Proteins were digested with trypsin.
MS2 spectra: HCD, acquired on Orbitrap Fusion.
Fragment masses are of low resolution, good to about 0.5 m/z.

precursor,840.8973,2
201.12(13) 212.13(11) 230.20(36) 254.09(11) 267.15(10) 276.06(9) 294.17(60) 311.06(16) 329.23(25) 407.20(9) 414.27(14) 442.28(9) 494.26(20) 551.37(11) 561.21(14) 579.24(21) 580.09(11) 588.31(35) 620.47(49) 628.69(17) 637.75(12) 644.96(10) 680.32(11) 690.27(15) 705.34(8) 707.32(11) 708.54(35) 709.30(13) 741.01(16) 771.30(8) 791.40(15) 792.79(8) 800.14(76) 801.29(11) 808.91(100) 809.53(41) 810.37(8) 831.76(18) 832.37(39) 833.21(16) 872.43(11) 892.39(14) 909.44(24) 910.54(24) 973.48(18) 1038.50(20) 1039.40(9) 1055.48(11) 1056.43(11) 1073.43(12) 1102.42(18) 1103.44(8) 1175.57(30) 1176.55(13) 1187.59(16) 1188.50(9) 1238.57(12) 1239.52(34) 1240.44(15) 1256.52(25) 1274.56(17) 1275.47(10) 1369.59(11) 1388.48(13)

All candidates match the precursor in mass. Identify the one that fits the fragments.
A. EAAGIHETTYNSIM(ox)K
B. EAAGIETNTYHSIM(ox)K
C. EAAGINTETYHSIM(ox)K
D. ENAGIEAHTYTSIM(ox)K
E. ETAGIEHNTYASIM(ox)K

A

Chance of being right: 99%
Interpreted peaks: 201.12 [b2+] | 254.09 [b3-H2O+] | 276.06 [y2-H2O+] | 294.17 [y2+] | 311.06 [b4-H2O+] | 329.23 [b4+] | 407.20 [y3+] | 414.27 [a5+] | 442.28 [b5+] | 494.26 [y4+] | 551.37 [a6+] | 561.21 [b6-H2O+] | 579.24 [b6+] | 620.47 [y10++] | 690.27 [b7-H2O+] | 705.34 [y12++] | 708.54 [b7+] | 741.01 [y13++] | 771.30 [y6+] | 791.40 [b8-H2O+] | 809.53 [b8+] | 810.37 [b8+ M+1] | 832.37 [prec-H2O++] | 872.43 [y7+] | 892.39 [b9-H2O+] | 910.54 [b9+] | 973.48 [y8+] | 1055.48 [b10-H2O+] | 1073.43 [b10+] | 1102.42 [y9+] | 1103.44 [y9+ M+1] | 1187.59 [b11+] | 1188.50 [b11+ M+1] | 1239.52 [y10+] | 1240.44 [y10+ M+1] | 1256.52 [b12-H2O+] | 1274.56 [b12+] | 1275.47 [b12+ M+1] | 1369.59 [b13-H2O+]